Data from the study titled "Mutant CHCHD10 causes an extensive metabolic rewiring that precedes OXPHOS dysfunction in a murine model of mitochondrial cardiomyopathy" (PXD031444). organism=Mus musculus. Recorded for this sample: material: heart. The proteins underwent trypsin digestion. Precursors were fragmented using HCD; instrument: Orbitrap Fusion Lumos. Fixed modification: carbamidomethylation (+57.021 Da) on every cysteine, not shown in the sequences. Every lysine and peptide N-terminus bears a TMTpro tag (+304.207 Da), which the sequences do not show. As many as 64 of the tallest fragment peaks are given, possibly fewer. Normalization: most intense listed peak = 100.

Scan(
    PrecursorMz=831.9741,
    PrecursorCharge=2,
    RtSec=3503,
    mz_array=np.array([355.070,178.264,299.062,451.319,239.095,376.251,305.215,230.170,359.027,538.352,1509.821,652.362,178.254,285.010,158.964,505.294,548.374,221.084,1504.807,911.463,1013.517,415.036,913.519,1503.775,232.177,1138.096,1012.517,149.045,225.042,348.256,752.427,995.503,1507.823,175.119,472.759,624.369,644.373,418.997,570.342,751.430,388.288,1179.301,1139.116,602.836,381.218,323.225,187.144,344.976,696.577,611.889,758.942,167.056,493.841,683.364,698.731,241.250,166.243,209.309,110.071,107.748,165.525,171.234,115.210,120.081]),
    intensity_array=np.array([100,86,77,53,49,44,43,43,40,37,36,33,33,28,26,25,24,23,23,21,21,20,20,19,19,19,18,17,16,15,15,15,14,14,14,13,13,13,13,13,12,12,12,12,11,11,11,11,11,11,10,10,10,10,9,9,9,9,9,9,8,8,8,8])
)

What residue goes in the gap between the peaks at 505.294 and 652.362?
Gap 147.068: phenylalanine (F), residue mass 147.068.

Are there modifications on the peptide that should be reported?
No reportable modification.

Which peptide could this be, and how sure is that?
* AEFVCTISK	99%

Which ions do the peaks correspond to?
451.319	y1
538.352	y2
376.251	b1
505.294	b2
652.362	b3
751.430	b4
911.463	b5
1012.517	b6
348.256	a1
624.369	a3
120.081	imm(F)
305.215	tag ion
1013.517	b6 isotope